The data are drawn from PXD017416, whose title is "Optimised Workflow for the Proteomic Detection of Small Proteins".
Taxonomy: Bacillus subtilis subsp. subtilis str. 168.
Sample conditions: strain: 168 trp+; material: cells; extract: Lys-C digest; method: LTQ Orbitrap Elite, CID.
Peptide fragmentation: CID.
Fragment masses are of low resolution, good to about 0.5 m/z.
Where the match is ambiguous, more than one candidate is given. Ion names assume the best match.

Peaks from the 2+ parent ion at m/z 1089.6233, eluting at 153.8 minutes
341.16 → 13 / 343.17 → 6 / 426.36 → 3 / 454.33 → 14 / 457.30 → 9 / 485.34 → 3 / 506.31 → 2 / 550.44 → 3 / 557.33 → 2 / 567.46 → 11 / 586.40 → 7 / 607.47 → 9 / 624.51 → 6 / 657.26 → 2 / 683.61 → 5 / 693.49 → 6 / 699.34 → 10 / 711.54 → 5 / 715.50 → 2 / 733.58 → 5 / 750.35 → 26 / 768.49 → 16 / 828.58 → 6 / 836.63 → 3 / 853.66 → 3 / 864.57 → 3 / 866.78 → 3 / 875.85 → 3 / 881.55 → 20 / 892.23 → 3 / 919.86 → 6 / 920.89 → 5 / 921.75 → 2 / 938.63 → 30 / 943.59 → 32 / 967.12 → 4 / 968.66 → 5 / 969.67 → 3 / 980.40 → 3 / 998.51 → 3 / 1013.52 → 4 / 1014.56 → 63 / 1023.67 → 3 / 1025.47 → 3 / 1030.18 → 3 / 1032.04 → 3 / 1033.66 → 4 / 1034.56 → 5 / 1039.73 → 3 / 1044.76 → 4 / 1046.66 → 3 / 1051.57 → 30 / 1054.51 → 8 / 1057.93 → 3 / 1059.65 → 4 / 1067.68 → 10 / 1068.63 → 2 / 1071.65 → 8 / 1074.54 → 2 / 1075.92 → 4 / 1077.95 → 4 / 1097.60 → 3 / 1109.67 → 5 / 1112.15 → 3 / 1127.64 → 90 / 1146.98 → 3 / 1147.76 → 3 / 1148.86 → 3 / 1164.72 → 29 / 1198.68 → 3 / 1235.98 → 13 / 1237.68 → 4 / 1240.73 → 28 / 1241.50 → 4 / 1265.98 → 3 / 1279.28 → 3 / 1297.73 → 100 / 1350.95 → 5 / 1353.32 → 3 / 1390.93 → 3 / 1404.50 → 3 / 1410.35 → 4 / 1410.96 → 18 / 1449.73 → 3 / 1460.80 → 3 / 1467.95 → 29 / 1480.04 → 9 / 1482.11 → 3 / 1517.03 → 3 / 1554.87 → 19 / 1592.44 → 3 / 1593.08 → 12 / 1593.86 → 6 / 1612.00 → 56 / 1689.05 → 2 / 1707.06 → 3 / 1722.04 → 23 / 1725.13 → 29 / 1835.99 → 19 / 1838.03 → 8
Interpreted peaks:
343.17,y3
457.30,y4
586.40,y5
699.34,y6
828.58,y7
943.59,y8
1014.56,y9
1127.64,y10
1240.73,y11
1297.73,y12
1410.96,y13
1467.95,y14
1554.87,y15
1612.00,y16
1725.13,y17
1838.03,y18
341.16,b3
454.33,b4
567.46,b5
624.51,b6
711.54,b7
768.49,b8
881.55,b9
938.63,b10
1051.57,b11
1164.72,b12
1235.98,b13
1350.95,b14
1480.04,b15
1593.08,b16
1722.04,b17
1835.99,b18
1109.67,y10-H2O
1707.06,y17-H2O
607.47,b6-NH3
693.49,b7-H2O
750.35,b8-H2O
1033.66,b11-H2O
426.36,a4
683.61,a7
853.66,a9
1023.67,a11
Proposed peptide: [+57.0215]-IGLILGSGLGILADEIENPVK 70%; alternatively none of these 30%
Observed mass: 2177.232 Da